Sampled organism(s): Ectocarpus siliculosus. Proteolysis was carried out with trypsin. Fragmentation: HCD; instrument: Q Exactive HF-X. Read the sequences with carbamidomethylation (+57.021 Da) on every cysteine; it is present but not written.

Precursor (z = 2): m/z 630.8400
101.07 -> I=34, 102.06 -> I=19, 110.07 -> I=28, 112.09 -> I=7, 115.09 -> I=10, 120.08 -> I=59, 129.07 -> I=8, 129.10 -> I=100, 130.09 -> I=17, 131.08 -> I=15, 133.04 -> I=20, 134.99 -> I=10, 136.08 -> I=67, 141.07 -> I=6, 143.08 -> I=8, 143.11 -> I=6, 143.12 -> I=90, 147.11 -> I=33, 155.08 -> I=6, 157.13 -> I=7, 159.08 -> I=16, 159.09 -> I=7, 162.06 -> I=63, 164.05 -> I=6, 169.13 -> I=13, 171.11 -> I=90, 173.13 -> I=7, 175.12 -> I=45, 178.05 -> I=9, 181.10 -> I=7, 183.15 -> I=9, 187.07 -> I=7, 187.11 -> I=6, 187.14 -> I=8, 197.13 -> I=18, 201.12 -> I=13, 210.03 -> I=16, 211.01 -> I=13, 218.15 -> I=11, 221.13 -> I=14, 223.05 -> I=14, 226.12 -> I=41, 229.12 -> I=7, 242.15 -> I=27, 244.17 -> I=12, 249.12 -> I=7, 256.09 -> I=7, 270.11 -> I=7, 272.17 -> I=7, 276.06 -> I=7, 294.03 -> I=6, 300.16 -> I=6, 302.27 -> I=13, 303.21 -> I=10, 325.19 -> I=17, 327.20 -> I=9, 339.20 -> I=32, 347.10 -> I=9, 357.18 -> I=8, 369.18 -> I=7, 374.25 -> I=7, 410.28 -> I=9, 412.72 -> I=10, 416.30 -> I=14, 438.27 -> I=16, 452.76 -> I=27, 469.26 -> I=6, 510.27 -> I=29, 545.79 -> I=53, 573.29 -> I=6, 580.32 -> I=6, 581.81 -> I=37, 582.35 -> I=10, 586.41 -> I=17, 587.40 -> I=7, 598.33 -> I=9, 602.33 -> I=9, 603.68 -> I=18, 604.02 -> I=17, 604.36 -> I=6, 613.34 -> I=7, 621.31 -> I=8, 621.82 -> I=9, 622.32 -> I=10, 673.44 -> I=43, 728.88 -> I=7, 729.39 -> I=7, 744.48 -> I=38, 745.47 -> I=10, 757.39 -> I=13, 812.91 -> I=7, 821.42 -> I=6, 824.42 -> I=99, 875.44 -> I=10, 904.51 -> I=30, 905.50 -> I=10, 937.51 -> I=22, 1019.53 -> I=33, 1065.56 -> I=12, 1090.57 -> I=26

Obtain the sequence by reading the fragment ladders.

Precursor neutral mass is 1259.665 Da (m/z 630.8400, charge state 2+).

y ladder as read from the C-terminus, with water plus a proton (19.018) as the base:
y1 147.11: +128.09 = K
y2 303.21: +156.10 = R
y3 416.30: +113.09 = L/I
y5 586.41: +170.11 = maybe A + V, or G + L/I; order not shown
y6 673.44: +87.03 = S
y7 744.48: +71.04 = A
y8 904.51: +160.03 = C(+57.02)
y9 1019.53: +115.02 = D
y10 1090.57: +71.04 = A
From the last y ion up to MH+: 170.10 = maybe A + V, or G + L/I; order not shown

b series, N-terminal residue first, counted from a proton (1.007):
b2 171.11: +170.10 = maybe A + V, or G + L/I; order not shown
b3 242.15: +71.04 = A
b4 357.18: +115.03 = D

So far the sequence reads [170.10 Da]ADCAS[170.11 Da]LRK, with masses in place of the unread parts. Any L could be I.

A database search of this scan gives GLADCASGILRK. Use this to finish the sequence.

- GL: calculated 170.106, observed 170.10
- GI: calculated 170.106, observed 170.11
Whole peptide: calculated 1259.666 Da, measured 1259.665.

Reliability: almost certain
Fragment matches:
- immonium R-NH3, 112.09
- y1-H2O, 129.10
- y1-NH3, 130.09
- immonium C(cam), 133.04
- a2, 143.12
- y1, 147.11
- b2, 171.11
- b3, 242.15
- internal LAD, 300.16
- y2, 303.21
- internal ADC, 347.10
- b4, 357.18
- y3, 416.30
- y8(2+), 452.76
- y9(2+), 510.27
- y10(2+), 545.79
- y5, 586.41
- y11(2+), 602.33
- parent-NH3(2+), 622.32
- y6, 673.44
- y7, 744.48
- y8, 904.51
- y9, 1019.53
- y10, 1090.57